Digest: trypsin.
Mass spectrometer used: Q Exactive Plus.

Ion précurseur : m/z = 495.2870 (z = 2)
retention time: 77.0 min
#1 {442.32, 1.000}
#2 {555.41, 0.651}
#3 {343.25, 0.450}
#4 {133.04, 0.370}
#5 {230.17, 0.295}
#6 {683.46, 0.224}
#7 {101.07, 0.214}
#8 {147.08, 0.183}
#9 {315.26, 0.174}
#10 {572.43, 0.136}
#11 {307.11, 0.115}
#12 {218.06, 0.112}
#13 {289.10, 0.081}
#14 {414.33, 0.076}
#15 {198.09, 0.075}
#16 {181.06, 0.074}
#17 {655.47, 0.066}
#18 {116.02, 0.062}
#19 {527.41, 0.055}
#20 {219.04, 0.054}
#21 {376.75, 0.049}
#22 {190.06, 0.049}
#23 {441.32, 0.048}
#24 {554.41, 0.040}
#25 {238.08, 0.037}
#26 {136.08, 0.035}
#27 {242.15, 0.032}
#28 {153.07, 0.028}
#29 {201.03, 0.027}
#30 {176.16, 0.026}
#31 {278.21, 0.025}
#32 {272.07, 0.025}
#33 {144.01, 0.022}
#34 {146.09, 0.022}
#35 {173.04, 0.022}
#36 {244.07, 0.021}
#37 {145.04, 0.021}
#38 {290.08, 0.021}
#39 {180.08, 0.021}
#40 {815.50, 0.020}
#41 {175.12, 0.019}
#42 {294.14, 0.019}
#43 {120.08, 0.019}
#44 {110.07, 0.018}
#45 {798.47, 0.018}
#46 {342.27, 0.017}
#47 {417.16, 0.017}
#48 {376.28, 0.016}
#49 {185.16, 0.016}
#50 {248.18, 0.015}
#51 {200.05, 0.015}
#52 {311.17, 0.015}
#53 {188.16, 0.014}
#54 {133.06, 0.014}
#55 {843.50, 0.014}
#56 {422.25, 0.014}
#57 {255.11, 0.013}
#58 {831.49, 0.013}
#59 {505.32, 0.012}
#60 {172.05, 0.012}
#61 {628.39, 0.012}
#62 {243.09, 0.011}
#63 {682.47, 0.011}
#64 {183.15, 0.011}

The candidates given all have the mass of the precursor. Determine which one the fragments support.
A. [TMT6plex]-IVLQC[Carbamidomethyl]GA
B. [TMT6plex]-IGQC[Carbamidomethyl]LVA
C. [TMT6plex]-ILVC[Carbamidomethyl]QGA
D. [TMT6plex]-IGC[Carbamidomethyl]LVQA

Candidate A: [TMT6plex]-IVLQC[Carbamidomethyl]GA. Matched b and y ion counts: 7 for A, 1 for B, 4 for C and 1 for D.

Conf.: very likely
Assigned peaks:
mz,ion
442.32,b2
555.41,b3
343.25,b1
133.04,imm(C(cam))
230.17,tag ion
683.46,b4
101.07,imm(Q)
147.08,y2
315.26,a1
307.11,y3
218.06,C[Carbamidomethyl]G internal
289.10,y3-H2O
414.33,a2
655.47,a4
527.41,a3
190.06,C[Carbamidomethyl]G-CO internal
242.15,LQ internal
815.50,a5
417.16,y4-H2O
843.50,b5